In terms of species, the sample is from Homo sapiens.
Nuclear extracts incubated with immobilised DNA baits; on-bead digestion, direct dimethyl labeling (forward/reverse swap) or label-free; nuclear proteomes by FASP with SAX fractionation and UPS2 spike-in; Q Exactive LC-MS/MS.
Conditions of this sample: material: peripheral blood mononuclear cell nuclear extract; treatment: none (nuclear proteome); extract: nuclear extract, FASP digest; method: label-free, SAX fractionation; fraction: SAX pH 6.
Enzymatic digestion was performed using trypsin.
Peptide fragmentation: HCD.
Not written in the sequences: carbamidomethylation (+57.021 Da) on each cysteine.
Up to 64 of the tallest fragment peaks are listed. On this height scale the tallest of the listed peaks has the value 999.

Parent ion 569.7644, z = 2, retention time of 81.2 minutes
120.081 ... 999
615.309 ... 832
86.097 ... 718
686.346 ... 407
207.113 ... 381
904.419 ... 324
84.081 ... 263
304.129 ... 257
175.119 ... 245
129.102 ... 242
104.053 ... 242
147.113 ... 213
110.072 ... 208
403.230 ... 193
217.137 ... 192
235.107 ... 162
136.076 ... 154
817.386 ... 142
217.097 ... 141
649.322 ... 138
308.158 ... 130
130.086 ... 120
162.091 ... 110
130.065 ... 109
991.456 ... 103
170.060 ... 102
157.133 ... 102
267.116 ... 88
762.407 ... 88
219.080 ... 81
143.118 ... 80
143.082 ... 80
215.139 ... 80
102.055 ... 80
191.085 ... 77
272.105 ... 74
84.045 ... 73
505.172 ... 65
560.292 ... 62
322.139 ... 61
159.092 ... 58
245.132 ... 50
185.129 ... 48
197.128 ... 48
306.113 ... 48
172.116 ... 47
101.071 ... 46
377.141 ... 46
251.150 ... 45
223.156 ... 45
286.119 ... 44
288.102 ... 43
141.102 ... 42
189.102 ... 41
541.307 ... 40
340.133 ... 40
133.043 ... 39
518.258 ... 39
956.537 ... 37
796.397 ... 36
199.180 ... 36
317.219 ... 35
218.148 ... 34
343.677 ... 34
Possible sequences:
#1 FSSMAPDLDR - near certain, 99%
Modifications: none | Theoretical neutral mass: 1137.5125 Da | Protein match: Nesprin-1 (SYNE1, Q8NF91) | Precursor neutral mass: 1137.514 Da
Annotated peaks:
- L/I immonium, 86.097
- M immonium, 104.053
- F immonium, 120.081
- y1, 175.119
- internal SM-CO, 191.085
- a2, 207.113
- b2-H2O, 217.097
- internal SM, 219.080
- b2, 235.107
- internal SSM-H2O, 288.102
- b3-H2O, 304.129
- internal SSM, 306.113
- y5(2+), 308.158
- b3, 322.139
- y6(2+), 343.677
- y3, 403.230
- y4, 518.258
- y5, 615.309
- y6, 686.346
- y7, 817.386
- y8, 904.419
- y9, 991.456